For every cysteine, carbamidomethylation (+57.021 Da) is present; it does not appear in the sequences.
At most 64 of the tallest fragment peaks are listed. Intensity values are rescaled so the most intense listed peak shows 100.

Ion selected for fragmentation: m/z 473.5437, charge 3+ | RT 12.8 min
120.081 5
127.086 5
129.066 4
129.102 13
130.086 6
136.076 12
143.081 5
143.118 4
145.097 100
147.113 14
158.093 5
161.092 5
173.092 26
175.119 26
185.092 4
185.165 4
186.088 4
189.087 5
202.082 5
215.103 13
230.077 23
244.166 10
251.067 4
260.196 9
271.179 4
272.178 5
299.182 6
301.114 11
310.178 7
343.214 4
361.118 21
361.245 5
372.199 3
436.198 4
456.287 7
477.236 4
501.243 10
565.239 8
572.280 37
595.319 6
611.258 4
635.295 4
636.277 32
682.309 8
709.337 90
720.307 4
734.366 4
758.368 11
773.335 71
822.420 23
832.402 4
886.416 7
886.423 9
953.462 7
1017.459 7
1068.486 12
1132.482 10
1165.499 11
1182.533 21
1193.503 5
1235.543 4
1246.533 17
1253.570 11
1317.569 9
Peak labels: 175.119 is y(1); 436.198 is y(3); 565.239 is y(4); 636.277 is y(5); 773.335 is y(6); 886.423 is y(7); 1017.459 is y(8); 1132.482 is y(9); 1246.533 is y(10); 1317.569 is y(11); 173.092 is b(2); 158.093 is y(1)-NH3; 372.199 is y(3)-CH4SO; 501.243 is y(4)-CH4SO; 572.280 is y(5)-CH4SO; 709.337 is y(6)-CH4SO; 822.420 is y(7)-CH4SO; 953.462 is y(8)-CH4SO; 1068.486 is y(9)-CH4SO; 1182.533 is y(10)-CH4SO; 1253.570 is y(11)-CH4SO; 145.097 is a(2); 301.114 is internal-AND; 361.118 is internal-NDM
Leading candidate: TANDMIHAENM[Oxidation]R
Confidence: secure, 99%
Modified residues: oxidation on M11
Bond coverage: 10 of 11
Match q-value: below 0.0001
From protein: Moesin (MSN, P26038)
Position in protein: 539-550
Protein's organism: Homo sapiens
Precursor neutral mass: 1417.609 Da

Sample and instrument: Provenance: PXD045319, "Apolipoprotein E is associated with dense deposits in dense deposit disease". The sample originates from Homo sapiens. Conditions of this sample: material: laser-microdissected glomeruli (FFPE kidney biopsy). For digestion, trypsin was used.